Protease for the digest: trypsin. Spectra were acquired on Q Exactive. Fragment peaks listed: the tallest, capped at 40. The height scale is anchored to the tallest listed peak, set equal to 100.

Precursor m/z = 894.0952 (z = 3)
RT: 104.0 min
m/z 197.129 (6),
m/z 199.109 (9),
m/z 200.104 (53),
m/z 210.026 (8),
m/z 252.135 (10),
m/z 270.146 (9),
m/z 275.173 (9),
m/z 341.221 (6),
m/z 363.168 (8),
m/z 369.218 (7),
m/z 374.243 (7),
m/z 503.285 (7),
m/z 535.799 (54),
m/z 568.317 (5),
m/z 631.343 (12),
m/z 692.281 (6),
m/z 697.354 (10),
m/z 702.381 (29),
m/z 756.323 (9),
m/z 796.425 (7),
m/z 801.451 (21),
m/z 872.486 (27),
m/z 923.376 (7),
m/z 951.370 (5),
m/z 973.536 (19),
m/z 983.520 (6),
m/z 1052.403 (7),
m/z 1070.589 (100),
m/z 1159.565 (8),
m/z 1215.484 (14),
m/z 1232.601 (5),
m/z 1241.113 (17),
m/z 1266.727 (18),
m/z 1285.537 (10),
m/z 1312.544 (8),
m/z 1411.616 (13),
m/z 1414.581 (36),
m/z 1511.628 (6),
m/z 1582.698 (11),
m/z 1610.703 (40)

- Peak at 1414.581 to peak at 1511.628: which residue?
  The gap amounts to 97.047; the matching residue is proline (P) at residue mass 97.053.

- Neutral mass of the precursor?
  2679.264 Da; that is (m/z − 1.00728) times 3.

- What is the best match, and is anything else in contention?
  AQYTMQFDHYEPVPTAVAQEVQK (secure)

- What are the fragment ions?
  1070.589 is y10, 535.799 is y10 2+, 200.104 is b2, 1610.703 is b13, 1414.581 is b11, 702.381 is y6, 872.486 is y8, 801.451 is y7, 973.536 is y9, 631.343 is y5, 1582.698 is a13, 252.135 is int(PTA-H2O), 1285.537 is b10, 270.146 is int(PTA), 199.109 is int(PT), 756.323 is b12 2+, 275.173 is y2, 363.168 is b3, 1159.565 is y20 2+, 369.218 is int(VPTA), 374.243 is y3, 503.285 is y4, 197.129 is int(PV), 1511.628 is b12

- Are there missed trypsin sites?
  The peptide contains none.

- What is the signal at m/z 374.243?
  It is y3 at m/z 374.243: the last 3 residues (VQK), charge 1+.

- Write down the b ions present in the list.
  b2, b3, b10, b11, b12 and b13.